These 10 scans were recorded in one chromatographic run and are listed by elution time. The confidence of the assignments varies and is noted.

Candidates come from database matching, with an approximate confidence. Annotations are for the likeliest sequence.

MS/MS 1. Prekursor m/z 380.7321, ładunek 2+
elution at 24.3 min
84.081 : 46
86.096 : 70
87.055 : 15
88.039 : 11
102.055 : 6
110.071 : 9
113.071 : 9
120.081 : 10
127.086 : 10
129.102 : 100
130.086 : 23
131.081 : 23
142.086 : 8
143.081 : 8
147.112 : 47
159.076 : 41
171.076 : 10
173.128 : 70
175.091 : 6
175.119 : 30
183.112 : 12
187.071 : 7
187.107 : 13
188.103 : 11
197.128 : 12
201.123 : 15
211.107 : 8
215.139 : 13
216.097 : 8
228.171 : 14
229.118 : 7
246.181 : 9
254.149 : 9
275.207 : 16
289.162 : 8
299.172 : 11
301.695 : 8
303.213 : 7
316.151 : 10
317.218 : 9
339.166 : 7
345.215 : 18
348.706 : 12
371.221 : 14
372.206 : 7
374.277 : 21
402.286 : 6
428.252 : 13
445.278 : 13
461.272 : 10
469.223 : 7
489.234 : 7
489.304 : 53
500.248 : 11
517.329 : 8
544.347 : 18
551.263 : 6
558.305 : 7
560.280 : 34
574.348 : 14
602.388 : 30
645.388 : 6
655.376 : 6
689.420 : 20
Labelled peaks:
| m/z | ion |
|---|---|
| 147.11 | y1 |
| 275.21 | y2 |
| 374.28 | y3 |
| 489.30 | y4 |
| 602.39 | y5 |
| 301.70 | y5++ |
| 689.42 | y6 |
| 345.22 | y6++ |
| 159.08 | b2 |
| 129.10 | y1-H2O |
| 130.09 | y1-NH3 |
| 254.15 | b3-H2O |
| 131.08 | a2 |
| 316.15 | internal SID |
| 84.08 | imm(K-NH3) |
| 86.10 | imm(L/I) |
| 88.04 | imm(D) |
Best hit: ASIDVKK (prob. 0.95)
PTMs: none
Chemical formula: C33H61N9O11
Error: +0.8 ppm
Explained intensity: 49%
Protein's organism: Enterocloster hominis
Observed mass: 759.450 Da

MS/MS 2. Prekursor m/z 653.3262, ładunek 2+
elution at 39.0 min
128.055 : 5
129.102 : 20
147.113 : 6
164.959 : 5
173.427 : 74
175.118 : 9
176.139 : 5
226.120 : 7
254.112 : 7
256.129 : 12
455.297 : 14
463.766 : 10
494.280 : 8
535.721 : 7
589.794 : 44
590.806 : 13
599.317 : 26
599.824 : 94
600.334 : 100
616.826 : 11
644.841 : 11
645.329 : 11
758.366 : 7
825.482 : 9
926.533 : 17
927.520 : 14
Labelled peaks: none made
Best hit: no reliable match
Observed mass: 1304.638 Da

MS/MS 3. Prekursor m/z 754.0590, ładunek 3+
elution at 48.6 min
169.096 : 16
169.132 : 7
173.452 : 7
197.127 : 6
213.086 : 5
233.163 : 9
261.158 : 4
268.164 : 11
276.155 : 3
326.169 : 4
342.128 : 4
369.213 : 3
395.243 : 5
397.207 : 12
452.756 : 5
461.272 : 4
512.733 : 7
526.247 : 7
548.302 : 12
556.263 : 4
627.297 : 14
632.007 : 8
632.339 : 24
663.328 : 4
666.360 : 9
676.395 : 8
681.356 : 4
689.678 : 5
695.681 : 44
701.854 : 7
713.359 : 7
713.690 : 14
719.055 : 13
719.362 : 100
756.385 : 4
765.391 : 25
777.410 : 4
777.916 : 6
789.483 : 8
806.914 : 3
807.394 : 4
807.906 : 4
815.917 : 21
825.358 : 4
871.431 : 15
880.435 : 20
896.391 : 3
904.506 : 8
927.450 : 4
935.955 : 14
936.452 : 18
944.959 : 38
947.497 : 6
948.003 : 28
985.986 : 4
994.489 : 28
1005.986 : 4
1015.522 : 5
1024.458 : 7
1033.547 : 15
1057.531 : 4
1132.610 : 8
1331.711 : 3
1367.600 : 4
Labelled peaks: none made
Best hit: no confident match
Observed mass: 2259.155 Da

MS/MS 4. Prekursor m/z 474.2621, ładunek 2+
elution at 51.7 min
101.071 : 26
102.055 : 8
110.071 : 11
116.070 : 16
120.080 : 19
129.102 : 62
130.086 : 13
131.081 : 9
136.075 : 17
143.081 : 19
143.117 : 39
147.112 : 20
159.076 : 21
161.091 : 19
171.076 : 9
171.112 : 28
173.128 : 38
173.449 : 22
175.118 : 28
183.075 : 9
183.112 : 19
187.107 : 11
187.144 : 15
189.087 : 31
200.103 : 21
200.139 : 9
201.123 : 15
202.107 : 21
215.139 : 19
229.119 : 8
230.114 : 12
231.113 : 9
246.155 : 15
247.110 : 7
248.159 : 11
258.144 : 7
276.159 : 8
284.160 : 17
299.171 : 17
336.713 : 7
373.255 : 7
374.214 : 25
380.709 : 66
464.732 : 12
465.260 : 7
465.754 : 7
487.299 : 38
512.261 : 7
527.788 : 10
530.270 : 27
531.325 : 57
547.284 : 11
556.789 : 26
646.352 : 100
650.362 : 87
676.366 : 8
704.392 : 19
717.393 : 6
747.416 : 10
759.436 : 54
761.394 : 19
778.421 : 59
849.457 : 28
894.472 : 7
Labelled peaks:
| m/z | ion |
|---|---|
| 175.12 | y1 |
| 373.26 | y3 |
| 531.33 | y5 |
| 646.35 | y6 |
| 759.44 | y7 |
| 189.09 | b2 |
| 171.08 | b2-H2O |
| 284.16 | b3-H2O |
| 161.09 | a2 |
| 465.26 | parent-H2O++ |
| 258.14 | internal GTV |
Best hit: STIDGTVVR (prob. 0.85); else anything else (prob. 0.15)
PTMs: none
Chemical formula: C39H70N12O15
Error: +1.4 ppm
Explained intensity: 24%
Observed mass: 946.510 Da
Likely interfering peptide: VAQYLQAR [z=2] - b2 171.11, y2 246.16, b3 299.17, y3 374.21, y4 487.30, y5 650.36, y6 778.42, y7 849.46

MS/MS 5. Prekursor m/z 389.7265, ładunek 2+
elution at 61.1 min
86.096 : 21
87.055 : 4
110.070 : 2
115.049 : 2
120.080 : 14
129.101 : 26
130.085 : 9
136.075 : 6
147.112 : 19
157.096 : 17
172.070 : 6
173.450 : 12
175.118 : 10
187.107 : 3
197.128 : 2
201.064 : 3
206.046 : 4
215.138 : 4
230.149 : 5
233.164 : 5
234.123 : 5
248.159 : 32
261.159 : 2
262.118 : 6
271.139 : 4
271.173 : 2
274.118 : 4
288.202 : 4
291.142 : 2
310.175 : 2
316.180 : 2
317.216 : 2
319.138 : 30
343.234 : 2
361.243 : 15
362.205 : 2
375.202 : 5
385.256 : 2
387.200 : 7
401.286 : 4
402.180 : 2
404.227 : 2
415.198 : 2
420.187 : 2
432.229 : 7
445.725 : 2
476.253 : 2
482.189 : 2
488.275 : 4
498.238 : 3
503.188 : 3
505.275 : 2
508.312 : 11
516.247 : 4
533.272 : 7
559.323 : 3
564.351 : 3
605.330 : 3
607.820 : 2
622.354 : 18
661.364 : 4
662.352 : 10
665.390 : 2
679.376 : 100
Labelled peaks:
| m/z | ion |
|---|---|
| 147.11 | y1 |
| 248.16 | y2 |
| 361.24 | y3 |
| 508.31 | y4 |
| 622.35 | y5 |
| 679.38 | y6 |
| 157.10 | b2 |
| 271.14 | b3 |
| 130.09 | y1-NH3 |
| 230.15 | y2-H2O |
| 343.23 | y3-H2O |
| 605.33 | y5-NH3 |
| 661.36 | y6-H2O |
| 662.35 | y6-NH3 |
| 129.10 | a2 |
| 172.07 | internal GN |
| 197.13 | internal LT-H2O |
| 215.14 | internal LT |
| 233.16 | internal FL-CO |
| 234.12 | internal NF-CO |
| 261.16 | internal FL |
| 262.12 | internal NF |
| 319.14 | internal GNF |
| 362.21 | internal FLT |
| 375.20 | internal NFL |
| 86.10 | imm(L/I) |
| 87.06 | imm(N) |
| 120.08 | imm(F) |
Best hit: VGNFLTK (prob. 0.95)
PTMs: none
Chemical formula: C36H59N9O10
Error: -0.1 ppm
Explained intensity: 75%
Observed mass: 777.438 Da

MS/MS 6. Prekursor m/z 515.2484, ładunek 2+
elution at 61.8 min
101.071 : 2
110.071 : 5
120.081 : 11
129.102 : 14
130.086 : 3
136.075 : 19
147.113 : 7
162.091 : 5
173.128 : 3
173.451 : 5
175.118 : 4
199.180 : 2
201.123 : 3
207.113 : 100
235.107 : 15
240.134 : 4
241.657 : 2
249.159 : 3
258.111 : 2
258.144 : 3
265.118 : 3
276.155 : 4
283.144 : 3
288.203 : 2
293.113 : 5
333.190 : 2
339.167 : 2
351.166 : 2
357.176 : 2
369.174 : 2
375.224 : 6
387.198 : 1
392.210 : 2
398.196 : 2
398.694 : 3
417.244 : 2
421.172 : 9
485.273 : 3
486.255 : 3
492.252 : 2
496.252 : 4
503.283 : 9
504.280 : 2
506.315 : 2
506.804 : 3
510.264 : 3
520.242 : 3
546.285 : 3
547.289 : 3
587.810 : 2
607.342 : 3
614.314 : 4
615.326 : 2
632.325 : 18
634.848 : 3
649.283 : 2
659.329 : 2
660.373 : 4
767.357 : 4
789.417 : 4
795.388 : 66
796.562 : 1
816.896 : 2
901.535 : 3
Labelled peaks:
| m/z | ion |
|---|---|
| 147.11 | y1 |
| 276.16 | y2 |
| 375.22 | y3 |
| 503.28 | y4 |
| 632.33 | y5 |
| 795.39 | y6 |
| 398.20 | y6++ |
| 235.11 | b2 |
| 129.10 | y1-H2O |
| 130.09 | y1-NH3 |
| 258.14 | y2-H2O |
| 485.27 | y4-H2O |
| 486.26 | y4-NH3 |
| 614.31 | y5-H2O |
| 207.11 | a2 |
| 258.11 | internal EQ |
| 265.12 | internal YE-CO |
| 293.11 | internal YE |
| 339.17 | internal EQV-H2O |
| 357.18 | internal EQV |
| 421.17 | internal YEQ |
| 520.24 | internal YEQV |
| 101.07 | imm(Q) |
| 120.08 | imm(F) |
| 136.08 | imm(Y) |
Best hit: SFYEQVEK (prob. 0.98)
PTMs: none
Chemical formula: C47H68N10O16
Error: +0.7 ppm
Explained intensity: 75%
Protein's organism: [Clostridium] asparagiforme
Observed mass: 1028.482 Da

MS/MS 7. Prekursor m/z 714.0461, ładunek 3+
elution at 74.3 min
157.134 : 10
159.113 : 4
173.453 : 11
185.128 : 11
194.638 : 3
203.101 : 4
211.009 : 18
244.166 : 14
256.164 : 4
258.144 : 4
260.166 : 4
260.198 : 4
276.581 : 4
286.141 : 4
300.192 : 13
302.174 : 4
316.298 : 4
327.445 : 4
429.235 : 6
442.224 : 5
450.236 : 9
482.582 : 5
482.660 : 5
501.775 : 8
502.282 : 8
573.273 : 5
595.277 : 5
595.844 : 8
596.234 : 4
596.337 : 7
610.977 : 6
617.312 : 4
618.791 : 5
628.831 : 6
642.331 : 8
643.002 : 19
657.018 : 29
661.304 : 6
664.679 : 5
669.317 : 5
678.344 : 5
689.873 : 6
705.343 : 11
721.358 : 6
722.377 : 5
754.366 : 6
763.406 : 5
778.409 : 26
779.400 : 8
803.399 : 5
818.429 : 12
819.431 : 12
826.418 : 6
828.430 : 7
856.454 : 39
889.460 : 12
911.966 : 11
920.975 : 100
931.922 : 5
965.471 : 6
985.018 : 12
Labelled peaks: none made
Best hit: unidentified
Observed mass: 2139.116 Da

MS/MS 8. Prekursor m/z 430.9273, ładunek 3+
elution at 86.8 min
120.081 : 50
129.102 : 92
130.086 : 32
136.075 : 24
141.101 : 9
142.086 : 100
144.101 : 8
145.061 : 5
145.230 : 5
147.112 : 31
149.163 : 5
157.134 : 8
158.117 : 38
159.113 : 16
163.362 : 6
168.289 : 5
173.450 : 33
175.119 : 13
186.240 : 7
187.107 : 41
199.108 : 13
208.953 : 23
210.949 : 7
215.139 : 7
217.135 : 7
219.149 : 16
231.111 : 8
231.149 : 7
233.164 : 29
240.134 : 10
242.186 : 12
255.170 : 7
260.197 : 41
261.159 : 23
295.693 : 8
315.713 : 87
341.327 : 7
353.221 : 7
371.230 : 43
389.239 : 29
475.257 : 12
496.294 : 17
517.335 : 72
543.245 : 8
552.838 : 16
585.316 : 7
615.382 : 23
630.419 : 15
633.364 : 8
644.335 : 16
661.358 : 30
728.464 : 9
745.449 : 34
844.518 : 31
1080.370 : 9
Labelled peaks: none made
Best hit: unknown
Observed mass: 1289.760 Da

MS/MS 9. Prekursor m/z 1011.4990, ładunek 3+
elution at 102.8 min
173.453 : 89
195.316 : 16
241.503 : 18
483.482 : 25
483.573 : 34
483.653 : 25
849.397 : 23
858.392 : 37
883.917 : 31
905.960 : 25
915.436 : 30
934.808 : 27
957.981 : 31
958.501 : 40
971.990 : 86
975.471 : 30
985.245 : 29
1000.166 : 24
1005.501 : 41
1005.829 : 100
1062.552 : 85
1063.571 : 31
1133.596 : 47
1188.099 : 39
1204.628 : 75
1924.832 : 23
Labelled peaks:
| m/z | ion |
|---|---|
| 1062.55 | y9 |
| 1133.60 | y10 |
| 1204.63 | y11 |
| 971.99 | y19++ |
| 858.39 | b17++ |
| 1005.50 | parent-H2O+++ |
| 1005.83 | parent-NH3+++ |
Best hit: ETADNKGFQVPGGGGYHIAAPQDVAYTLR (prob. 0.60); else anything else (prob. 0.40)
Observed mass: 3031.475 Da

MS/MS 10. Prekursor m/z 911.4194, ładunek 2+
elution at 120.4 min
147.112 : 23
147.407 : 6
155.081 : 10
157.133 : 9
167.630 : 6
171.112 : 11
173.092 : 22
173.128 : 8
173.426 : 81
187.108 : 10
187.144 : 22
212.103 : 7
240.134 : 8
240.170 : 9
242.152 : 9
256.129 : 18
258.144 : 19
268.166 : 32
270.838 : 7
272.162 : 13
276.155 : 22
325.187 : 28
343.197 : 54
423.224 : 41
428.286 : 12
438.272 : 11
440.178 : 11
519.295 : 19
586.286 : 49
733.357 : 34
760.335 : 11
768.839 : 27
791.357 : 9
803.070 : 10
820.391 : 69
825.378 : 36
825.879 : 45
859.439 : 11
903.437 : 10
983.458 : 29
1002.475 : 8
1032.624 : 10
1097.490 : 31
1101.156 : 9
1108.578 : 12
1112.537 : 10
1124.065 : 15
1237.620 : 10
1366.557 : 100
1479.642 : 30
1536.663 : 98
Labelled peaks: none made
Best hit: no reliable match
Observed mass: 1820.824 Da

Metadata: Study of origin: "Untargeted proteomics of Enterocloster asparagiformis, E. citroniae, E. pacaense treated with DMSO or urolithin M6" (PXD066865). Proteins were subjected to digestion with trypsin. The instrument used was Orbitrap Fusion.